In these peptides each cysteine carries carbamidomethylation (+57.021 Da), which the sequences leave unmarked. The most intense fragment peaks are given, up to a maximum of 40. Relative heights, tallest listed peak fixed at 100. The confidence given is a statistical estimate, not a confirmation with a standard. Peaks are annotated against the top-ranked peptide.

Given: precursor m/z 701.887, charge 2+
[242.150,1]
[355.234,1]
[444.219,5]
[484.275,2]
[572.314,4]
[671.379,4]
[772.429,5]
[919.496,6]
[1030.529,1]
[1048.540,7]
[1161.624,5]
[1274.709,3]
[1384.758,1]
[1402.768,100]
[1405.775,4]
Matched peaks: y4 (444.219); y5 +K (572.314); y6 +V (671.379); y7 +T (772.429); y8 +F (919.496); y9 +E (1048.540); y10 +I (1161.624); y11 +L (1274.709); b3 +GAL (242.150); b4 +I (355.234); b5 +E (484.275); y9-H2O (1030.529); p (1402.768)
First choice: GALIEFTVKPGDR
Chance of being right: 99%
PTMs: none
Theoretical neutral mass: 1401.7616 Da
Intensity explained: 96%
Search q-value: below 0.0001

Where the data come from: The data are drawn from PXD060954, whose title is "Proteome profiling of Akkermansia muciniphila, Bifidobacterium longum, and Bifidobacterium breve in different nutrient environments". Taxonomy: Akkermansia muciniphila ATCC BAA-835. Enzyme: trypsin. Spectra were acquired on timsTOF Pro.